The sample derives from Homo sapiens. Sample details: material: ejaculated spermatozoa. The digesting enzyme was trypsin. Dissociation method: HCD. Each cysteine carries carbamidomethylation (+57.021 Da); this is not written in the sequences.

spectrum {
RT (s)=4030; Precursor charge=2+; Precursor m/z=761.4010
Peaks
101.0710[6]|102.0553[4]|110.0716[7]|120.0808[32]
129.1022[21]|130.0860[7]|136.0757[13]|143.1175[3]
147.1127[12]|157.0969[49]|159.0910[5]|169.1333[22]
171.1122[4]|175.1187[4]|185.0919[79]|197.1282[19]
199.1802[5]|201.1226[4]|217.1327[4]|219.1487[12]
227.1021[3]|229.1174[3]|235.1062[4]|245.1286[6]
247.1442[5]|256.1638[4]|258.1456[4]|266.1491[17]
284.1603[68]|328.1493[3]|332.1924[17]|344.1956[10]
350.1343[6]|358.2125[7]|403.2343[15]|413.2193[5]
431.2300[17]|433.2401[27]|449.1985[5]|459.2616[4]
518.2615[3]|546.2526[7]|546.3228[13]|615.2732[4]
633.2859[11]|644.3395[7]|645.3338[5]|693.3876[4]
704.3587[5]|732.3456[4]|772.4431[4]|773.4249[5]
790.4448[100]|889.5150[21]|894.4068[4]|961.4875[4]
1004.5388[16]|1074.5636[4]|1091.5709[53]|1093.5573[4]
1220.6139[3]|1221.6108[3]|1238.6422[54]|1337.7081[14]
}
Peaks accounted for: 101.0710: Q immonium; 120.0808: F immonium; 129.1022: y1-H2O; 130.0860: y1-NH3; 147.1127: y1; 157.0969: a2; 169.1333: int. PV-CO; 185.0919: b2; 197.1282: int. PV; 217.1327: int. PF-CO; 219.1487: int. VF-CO; 235.1062: int. FS; 245.1286: int. PF; 247.1442: int. VF; 256.1638: a3; 258.1456: y2-NH3; 266.1491: b3-H2O; 284.1603: b3; 332.1924: y3; 344.1956: int. PVF; 350.1343: int. FSD; 358.2125: int. PFL; 403.2343: a4; 413.2193: b4-H2O; 431.2300: b4; 433.2401: y4; 459.2616: int. PFLT; 518.2615: b5; 546.2526: int. PVFSD; 546.3228: y5; 615.2732: b6-H2O; 633.2859: b6; 644.3395: int. PFLTGQ; 693.3876: y6; 773.4249: y7-NH3; 790.4448: y7; 889.5150: y8; 1004.5388: y9; 1091.5709: y10; 1221.6108: y11-NH3; 1238.6422: y11; 1337.7081: y12
Leading candidate: SPVFSDVPFLTGQK (confidence 0.99)
Modified residues: none
Chemical formula: C71H108N16O21
Theoretical neutral mass: 1520.7875 Da
Precursor error: -0.0 ppm
Matched intensity: 89%
Bonds covered: 11 of 13
Source protein: Spermatogenesis-associated protein 31D1 (SPATA31D1, Q6ZQQ2)
Residues: 1548-1561
Measured neutral mass: 1520.787 Da